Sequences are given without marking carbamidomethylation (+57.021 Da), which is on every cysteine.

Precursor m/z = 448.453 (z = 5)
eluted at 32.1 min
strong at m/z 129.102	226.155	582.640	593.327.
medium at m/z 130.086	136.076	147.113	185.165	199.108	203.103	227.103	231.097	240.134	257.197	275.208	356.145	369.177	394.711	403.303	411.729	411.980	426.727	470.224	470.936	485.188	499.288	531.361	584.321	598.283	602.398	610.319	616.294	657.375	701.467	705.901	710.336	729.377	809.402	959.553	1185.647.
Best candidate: TEKEQIVPKPEEEVAQKKK 0.99
Calculated monoisotopic mass: 2237.2267 Da
Share of listed intensity explained: 80%
Backbone bonds with an ion: 13 of 18
From protein: Large ribosomal subunit protein uL22 (RPL17, P18621)
Location: 151-169
Fragment ions: 129.102 is y(1)-H2O | 130.086 is y(1)-NH3 | 147.113 is y(1) | 199.108 is internal-PE-CO | 203.103 is a(2) | 226.155 is internal-PK | 227.103 is internal-PE | 231.097 is b(2) | 257.197 is y(2)-H2O | 275.208 is y(2) | 356.145 is internal-PEE | 403.303 is y(3) | 470.224 is b(4)-H2O | 470.936 is y(12)+++ | 485.188 is internal-PEEE | 499.288 is internal-KEQI | 531.361 is y(4) | 584.321 is y(10)-H2O++ | 593.327 is y(10)++ | 598.283 is b(5)-H2O | 602.398 is y(5) | 616.294 is b(5) | 657.375 is y(11)++ | 701.467 is y(6) | 705.901 is y(12)++ | 710.336 is internal-PKPEEE | 729.377 is b(6) | 959.553 is y(8) | 1185.647 is y(10)

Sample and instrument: Species: Homo sapiens. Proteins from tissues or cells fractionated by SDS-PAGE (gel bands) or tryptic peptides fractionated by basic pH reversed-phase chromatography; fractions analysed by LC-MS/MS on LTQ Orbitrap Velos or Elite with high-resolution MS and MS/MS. Recorded for this sample: clinical group: histologically normal; time: fetal; material: liver; extract: basic reversed-phase peptide fractionation; method: basic reversed-phase fractionation, LTQ Orbitrap Elite; fraction: 05. Peptides were fragmented with HCD.